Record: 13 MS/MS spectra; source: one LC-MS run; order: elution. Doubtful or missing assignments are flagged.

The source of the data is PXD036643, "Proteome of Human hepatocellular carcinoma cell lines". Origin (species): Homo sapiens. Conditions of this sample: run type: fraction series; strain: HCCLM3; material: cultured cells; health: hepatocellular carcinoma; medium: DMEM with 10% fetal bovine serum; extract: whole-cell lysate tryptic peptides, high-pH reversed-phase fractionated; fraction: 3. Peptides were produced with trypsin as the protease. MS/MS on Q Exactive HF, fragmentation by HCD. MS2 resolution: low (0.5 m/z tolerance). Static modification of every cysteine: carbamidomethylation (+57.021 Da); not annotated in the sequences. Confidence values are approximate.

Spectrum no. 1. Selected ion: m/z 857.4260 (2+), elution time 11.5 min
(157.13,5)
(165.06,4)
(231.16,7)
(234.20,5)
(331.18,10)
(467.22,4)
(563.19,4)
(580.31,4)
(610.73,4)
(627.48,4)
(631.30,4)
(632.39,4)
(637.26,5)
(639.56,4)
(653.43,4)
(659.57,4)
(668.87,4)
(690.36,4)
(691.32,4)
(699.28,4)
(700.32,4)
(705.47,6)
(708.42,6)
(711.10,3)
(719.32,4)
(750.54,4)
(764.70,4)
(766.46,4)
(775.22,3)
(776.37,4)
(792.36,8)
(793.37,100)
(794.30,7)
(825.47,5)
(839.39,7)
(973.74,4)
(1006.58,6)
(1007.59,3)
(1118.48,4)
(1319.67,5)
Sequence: KHEEAIHAVACHPSK
Est. probability: 90%
Chemical formula: C73H116N24O22S | Bonds covered: 6 of 14 | Residues the ladder does not order: H2-E3, E4-I6, H7-V9, A10-H12, S14-K15
Assigned peaks: y2 +SK = 234.20, y3 +P = 331.18, y6 +ACH = 699.28, y9 +HAV = 1006.58, y12 +EAI = 1319.67, y14++ +HE = 793.37, b6 = 708.42, b6-H2O = 690.36, b6-NH3 = 691.32, y9 13C = 1007.59

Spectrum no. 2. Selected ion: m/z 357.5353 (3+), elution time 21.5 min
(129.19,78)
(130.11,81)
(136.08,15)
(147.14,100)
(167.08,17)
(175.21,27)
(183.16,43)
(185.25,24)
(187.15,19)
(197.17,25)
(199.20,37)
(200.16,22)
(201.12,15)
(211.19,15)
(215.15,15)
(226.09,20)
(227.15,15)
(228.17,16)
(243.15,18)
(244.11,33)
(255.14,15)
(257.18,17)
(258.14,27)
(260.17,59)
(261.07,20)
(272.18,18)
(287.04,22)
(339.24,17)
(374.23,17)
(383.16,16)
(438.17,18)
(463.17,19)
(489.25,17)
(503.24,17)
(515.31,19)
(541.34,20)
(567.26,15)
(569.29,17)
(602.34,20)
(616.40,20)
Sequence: QNPTKGALNK
Est. probability: 40%
Assigned peaks: y1 +K = 147.14, y3 +LN = 374.23, b5 = 569.29, y1-H2O = 129.19, b2-NH3 = 226.09, a2 = 215.15

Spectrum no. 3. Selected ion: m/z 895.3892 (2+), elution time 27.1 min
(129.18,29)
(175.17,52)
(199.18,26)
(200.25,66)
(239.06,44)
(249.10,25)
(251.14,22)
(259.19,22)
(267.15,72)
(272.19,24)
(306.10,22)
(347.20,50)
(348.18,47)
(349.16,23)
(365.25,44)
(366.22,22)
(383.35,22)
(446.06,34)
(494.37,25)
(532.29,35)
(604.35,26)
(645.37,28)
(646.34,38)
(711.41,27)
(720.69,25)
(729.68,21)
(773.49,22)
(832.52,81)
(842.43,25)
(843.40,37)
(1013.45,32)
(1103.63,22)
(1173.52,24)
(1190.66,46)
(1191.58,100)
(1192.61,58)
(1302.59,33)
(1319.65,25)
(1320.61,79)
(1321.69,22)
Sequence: no peptide assigned

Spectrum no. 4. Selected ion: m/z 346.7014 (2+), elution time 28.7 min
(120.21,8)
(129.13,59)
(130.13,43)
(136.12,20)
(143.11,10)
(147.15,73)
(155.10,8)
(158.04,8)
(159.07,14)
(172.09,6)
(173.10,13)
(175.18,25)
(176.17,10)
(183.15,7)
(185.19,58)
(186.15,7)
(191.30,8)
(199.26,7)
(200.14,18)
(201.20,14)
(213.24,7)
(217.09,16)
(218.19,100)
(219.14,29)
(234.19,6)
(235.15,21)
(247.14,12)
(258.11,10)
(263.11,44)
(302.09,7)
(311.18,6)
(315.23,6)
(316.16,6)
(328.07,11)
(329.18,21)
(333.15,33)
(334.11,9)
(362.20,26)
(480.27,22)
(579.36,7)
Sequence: unknown

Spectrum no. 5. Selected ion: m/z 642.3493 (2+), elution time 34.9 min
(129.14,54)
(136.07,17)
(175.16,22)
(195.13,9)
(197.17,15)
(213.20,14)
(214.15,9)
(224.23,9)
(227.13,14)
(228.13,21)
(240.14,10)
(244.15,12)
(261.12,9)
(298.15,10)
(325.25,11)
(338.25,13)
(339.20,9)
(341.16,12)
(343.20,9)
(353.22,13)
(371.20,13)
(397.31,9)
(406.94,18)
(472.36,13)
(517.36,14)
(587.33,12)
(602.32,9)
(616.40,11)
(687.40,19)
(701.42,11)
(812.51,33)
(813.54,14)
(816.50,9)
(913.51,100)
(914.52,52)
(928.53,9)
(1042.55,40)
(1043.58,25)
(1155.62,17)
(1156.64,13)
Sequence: unassigned

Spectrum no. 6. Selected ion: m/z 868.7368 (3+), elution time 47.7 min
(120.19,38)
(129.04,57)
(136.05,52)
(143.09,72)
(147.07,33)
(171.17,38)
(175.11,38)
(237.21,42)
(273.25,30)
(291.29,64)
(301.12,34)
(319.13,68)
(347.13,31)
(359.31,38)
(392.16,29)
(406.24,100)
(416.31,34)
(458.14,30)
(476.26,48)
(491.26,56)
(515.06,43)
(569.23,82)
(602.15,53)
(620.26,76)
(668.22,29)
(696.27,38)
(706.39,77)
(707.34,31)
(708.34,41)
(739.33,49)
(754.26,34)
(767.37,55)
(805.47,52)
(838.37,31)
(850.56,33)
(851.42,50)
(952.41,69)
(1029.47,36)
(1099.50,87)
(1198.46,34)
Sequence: unassigned

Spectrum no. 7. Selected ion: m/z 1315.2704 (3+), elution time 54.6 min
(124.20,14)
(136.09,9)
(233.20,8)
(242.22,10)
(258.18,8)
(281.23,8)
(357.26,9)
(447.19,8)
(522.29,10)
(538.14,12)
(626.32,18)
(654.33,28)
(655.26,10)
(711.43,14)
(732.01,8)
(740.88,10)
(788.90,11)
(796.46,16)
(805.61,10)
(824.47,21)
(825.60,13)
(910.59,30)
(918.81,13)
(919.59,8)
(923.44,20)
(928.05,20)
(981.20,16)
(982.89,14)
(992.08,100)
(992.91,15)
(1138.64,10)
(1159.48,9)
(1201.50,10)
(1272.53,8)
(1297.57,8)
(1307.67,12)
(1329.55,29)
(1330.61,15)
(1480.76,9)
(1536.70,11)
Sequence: no reliable match

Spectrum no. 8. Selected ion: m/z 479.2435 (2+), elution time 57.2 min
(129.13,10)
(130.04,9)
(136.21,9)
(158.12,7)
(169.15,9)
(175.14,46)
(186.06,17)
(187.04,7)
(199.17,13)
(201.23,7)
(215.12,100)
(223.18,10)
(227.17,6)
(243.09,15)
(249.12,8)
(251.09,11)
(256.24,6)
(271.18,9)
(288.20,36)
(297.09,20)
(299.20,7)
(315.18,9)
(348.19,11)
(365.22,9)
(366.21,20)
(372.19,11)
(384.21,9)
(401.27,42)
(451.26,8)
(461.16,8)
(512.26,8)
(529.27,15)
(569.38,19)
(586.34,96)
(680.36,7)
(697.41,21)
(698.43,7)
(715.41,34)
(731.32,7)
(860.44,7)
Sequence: unassigned

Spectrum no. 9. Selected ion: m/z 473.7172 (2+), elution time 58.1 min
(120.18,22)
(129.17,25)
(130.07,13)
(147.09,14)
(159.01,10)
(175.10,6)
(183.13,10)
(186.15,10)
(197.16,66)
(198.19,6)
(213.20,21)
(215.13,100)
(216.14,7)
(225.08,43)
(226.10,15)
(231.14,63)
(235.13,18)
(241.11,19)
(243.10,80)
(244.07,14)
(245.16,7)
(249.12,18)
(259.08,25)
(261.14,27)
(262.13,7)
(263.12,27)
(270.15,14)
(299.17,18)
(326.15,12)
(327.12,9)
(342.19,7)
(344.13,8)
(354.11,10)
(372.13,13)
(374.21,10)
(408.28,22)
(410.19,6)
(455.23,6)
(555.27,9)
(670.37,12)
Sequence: EFDFFNK
Est. probability: 98%
Chemical formula: C46H59N9O13 | Bonds covered: 5 of 6 | Residues the ladder does not order: E1-F2
Assigned peaks: y1 +K = 147.09, y2 +N = 261.14, y3 +F = 408.28, y4 +F = 555.27, y5 +D = 670.37, y1-H2O = 129.17, y2-H2O = 243.10, b2-H2O = 259.08, b3-H2O = 374.21, a2 = 249.12, Imm-F = 120.18

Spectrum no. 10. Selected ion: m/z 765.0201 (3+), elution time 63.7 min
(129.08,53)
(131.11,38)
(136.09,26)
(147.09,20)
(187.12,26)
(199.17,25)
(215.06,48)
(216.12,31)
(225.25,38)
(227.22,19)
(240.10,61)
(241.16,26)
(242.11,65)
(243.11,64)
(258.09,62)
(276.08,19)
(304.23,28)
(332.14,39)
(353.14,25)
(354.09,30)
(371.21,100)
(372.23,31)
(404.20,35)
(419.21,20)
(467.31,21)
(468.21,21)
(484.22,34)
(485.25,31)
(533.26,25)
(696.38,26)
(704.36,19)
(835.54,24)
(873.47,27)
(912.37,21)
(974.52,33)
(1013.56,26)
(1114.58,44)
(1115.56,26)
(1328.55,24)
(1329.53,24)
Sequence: no peptide assigned

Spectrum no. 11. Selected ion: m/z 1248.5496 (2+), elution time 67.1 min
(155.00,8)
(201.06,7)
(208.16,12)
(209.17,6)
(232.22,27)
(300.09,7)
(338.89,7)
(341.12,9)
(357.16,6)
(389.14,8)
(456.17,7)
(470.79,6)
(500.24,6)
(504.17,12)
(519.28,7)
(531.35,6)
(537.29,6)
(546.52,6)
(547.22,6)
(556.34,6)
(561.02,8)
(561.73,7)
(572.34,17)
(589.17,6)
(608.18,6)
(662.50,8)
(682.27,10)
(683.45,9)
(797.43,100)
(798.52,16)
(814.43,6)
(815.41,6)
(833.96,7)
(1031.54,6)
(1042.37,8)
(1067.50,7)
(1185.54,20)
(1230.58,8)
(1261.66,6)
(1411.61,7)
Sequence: not identified

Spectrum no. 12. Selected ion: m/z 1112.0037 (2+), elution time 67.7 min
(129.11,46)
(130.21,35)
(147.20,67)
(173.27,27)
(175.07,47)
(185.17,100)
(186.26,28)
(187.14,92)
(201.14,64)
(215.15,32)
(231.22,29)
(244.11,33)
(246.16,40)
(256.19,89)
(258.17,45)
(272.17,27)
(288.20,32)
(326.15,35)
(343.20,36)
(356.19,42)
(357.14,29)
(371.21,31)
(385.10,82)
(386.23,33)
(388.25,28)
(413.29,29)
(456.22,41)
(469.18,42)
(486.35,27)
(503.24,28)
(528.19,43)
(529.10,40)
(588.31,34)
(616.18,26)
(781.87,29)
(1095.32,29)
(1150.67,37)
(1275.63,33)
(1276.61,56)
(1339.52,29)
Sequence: no peptide assigned

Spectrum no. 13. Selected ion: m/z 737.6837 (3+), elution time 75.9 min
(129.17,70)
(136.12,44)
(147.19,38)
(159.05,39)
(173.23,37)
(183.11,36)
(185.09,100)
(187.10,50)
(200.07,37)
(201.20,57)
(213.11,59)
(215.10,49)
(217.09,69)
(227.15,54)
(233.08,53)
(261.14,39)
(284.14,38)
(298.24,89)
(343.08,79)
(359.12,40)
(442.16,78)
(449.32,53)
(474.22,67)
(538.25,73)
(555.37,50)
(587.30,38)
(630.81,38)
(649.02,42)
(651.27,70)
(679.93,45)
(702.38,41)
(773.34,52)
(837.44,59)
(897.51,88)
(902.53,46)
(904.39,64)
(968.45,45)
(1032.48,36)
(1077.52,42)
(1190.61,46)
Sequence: VINDLFSDVLEEGELDM[Oxidation]EK
Est. probability: 95%
Chemical formula: C95H151N21O37S | Bonds covered: 9 of 18 | Residues the ladder does not order: V1-I2, N3-D4, S7-D8, V9-E14, D16-M17
Assigned peaks: y1 +K = 147.19, y4 +DM[Oxidation]E = 538.25, y5 +L = 651.27, b2 +VI = 213.11, b4 +ND = 442.16, b5 +L = 555.37, b6 +F = 702.38, b8 +SD = 904.39, b17++ = 968.45, a2 = 185.09, b15++ or y7 = 837.44